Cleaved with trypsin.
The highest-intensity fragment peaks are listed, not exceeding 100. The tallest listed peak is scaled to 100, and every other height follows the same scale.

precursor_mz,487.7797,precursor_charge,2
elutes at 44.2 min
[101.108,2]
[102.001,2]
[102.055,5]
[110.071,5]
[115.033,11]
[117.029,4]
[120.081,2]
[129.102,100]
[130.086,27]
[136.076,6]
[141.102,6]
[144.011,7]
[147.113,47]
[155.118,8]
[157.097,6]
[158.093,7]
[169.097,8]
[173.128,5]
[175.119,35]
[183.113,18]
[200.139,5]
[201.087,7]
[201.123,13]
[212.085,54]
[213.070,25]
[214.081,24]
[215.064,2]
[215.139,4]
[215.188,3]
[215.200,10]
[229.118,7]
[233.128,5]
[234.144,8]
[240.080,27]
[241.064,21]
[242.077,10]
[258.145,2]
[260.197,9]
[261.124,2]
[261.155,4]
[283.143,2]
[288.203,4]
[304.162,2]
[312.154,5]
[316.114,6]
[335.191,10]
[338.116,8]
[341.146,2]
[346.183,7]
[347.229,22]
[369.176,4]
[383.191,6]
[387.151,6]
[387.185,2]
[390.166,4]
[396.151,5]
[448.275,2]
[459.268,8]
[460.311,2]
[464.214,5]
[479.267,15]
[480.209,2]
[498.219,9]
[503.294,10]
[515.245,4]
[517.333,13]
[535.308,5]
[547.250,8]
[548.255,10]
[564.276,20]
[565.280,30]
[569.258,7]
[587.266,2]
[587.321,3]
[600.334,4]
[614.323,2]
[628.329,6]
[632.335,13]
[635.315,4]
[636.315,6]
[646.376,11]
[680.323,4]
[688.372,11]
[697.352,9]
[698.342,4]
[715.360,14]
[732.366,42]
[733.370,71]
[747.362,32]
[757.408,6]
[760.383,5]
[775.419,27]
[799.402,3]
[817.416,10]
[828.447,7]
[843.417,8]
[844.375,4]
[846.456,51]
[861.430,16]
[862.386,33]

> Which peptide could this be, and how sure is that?
KAEEGISIK [99%]

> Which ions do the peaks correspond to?
a1 101.108
imm. E 102.055
y1-H2O 129.102
y1-NH3 130.086
y1 147.113
b2-NH3 183.113
b2 200.139
internal GIS 258.145
y2 260.197
b3-NH3 312.154
internal EEG 316.114
y3 347.229
internal AEEG 387.151
internal EGIS 387.185
y4 460.311
parent-NH3²⁺ 479.267
b5-NH3 498.219
b5 515.245
y5 517.333
a6 600.334
b6 628.329
y6 646.376
b7-H2O 697.352
b7 715.360
y7-H2O 757.408
y7 775.419
b8 828.447
y8 846.456

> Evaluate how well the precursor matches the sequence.
Calculated m/z 487.7795 implies an error of +0.4 ppm.

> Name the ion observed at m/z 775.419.
You are looking at y7 at m/z 775.419, which corresponds to the last 7 residues (EEGISIK), charge 1+.

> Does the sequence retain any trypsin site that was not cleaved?
1: after K1.